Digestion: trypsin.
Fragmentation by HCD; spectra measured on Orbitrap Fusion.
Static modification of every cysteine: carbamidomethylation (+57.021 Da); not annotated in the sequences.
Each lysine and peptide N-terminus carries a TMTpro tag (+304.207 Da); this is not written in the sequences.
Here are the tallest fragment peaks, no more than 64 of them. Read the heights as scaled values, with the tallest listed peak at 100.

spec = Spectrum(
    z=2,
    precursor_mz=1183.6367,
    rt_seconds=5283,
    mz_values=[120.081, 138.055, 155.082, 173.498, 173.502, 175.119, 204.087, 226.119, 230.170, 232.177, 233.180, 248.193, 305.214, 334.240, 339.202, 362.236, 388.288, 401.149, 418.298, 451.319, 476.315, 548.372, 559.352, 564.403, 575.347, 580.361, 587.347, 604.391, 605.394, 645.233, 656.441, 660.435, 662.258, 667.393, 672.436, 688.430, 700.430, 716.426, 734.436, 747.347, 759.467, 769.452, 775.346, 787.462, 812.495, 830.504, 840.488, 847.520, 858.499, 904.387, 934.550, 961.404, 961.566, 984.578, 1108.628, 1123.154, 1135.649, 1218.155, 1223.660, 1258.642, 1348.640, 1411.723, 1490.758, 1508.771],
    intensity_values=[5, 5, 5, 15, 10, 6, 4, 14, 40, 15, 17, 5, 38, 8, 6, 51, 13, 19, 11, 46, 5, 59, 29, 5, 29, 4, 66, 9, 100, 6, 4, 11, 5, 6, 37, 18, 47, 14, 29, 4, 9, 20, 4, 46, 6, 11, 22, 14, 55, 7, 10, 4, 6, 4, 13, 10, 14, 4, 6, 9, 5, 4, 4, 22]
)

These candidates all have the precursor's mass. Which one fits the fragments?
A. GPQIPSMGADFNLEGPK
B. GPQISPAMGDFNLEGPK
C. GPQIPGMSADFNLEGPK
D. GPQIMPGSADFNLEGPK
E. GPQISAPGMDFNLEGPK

E - GPQISAPGMDFNLEGPK. Totals of matched b and y ions: 12 for A, 14 for B, 12 for C, 12 for D and 16 for E.

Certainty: 99%
Fragment matches: immonium F 120.081 | internal PG 155.082 | internal PQ 226.119 | tag ion 305.214 | a1 334.240 | internal PQI 339.202 | b1 362.236 | internal PGMD 401.149 | y1 451.319 | y2 548.372 | a3 559.352 | b3 587.347 | y3 605.394 | internal PGMDFN 662.258 | a4 672.436 | b4 700.430 | y4-H2O 716.426 | y4 734.436 | a5 759.467 | b5-H2O 769.452 | b5 787.462 | a6 830.504 | b6-H2O 840.488 | y5 847.520 | b6 858.499 | y6 961.566 | y7 1108.628 | y8 1223.660 | b10 1258.642 | y10 1411.723 | y11-H2O 1490.758 | y11 1508.771